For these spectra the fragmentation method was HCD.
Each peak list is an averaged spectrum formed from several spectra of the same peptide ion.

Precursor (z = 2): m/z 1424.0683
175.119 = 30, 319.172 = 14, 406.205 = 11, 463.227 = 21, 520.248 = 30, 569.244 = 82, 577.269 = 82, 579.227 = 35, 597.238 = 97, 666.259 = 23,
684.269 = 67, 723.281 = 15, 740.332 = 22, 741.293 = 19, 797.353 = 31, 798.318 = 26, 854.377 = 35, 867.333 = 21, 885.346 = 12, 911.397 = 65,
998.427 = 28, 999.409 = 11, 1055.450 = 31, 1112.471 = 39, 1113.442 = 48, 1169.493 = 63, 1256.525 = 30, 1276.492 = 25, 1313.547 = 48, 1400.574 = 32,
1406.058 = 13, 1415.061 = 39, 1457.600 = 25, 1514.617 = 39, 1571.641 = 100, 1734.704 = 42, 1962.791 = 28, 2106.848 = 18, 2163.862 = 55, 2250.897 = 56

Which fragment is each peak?
175.119 [y1], 319.172 [y3], 406.205 [y4], 463.227 [y5], 520.248 [y6], 577.269 [y7], 740.332 [y8], 797.353 [y9], 854.377 [y10], 911.397 [y11], 998.427 [y12], 1055.450 [y13], 1112.471 [y14], 1169.493 [y15], 1256.525 [y16], 1313.547 [y17], 1400.574 [y18], 1457.600 [y19], 1514.617 [y20], 1571.641 [y21], 1734.704 [y22], 1962.791 [y25], 2106.848 [y27], 2163.862 [y28], 2250.897 [y29], 597.238 [b8], 684.269 [b9], 741.293 [b10], 798.318 [b11], 885.346 [b12], 1276.492 [b16], 579.227 [b8-H2O], 666.259 [b9-H2O], 723.281 [b10-H2O], 867.333 [b12-H2O], 569.244 [a8], 1415.061 [p-H2O^2]

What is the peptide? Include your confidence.
SGGSGGGHSGGSGGNYGGGSGSGGGSGGGYGGGSGSR [99%]